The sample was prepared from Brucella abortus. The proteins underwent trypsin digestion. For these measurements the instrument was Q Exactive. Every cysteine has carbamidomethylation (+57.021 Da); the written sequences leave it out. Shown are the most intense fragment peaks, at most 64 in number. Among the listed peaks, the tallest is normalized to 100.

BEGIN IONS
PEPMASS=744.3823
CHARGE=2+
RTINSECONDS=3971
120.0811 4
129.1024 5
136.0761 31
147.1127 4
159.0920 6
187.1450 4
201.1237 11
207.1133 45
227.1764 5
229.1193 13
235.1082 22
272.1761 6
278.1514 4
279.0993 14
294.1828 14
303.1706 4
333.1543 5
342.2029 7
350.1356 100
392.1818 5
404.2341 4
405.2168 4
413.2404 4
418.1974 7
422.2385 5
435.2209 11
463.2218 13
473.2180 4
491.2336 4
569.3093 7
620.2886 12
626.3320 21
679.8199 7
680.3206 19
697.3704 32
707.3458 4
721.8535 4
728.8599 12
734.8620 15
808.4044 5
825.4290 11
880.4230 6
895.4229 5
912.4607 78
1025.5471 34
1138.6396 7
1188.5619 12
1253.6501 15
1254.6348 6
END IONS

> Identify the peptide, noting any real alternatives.
AYDLLSQAGFQFK (0.99)

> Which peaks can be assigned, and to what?
120.0811 is F immonium, 129.1024 is y1-H2O, 136.0761 is Y immonium, 147.1127 is y1, 201.1237 is internal LS, 207.1133 is a2, 227.1764 is internal LL, 229.1193 is internal DL, 235.1082 is b2, 279.0993 is internal YD, 294.1828 is y2, 333.1543 is internal GFQ, 342.2029 is internal DLL, 350.1356 is b3, 392.1818 is internal YDL, 404.2341 is y3-H2O, 405.2168 is y3-NH3, 422.2385 is y3, 463.2218 is b4, 569.3093 is y4, 626.3320 is y5, 697.3704 is y6, 808.4044 is y7-NH3, 825.4290 is y7, 912.4607 is y8, 1025.5471 is y9, 1138.6396 is y10, 1253.6501 is y11

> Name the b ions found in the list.
b2, b3 and b4.

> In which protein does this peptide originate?
Putative binding protein BruAb2_0648 (BruAb2_0648, Q577X5), residues 430 to 442.